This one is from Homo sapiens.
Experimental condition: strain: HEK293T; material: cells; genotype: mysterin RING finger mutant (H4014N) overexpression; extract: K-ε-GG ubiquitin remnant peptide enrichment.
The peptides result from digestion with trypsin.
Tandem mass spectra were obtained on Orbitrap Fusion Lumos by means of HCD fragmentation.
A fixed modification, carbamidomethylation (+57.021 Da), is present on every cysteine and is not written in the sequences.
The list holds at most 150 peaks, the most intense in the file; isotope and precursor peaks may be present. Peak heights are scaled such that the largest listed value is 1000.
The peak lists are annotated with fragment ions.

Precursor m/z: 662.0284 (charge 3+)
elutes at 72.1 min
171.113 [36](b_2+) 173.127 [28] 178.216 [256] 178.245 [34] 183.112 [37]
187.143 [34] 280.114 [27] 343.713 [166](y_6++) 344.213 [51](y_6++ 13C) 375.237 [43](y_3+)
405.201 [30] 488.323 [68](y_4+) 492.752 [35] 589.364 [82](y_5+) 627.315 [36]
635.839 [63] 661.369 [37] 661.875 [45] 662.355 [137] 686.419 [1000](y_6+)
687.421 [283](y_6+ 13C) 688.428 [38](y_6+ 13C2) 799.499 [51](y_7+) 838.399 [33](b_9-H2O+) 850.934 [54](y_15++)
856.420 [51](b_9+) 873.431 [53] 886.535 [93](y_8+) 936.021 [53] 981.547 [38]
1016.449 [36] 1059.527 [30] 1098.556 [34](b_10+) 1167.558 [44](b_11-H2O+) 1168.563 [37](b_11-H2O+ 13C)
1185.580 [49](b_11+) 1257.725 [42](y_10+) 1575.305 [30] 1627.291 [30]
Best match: LGLGEGAEEK[GG]SIPTLISR, high
Theoretical neutral mass: 1983.0637 Da; Precursor error: -0.2 ppm; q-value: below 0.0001; Source protein: Regulator of chromosome condensation (RCC1, P18754); Neutral mass: 1983.063 Da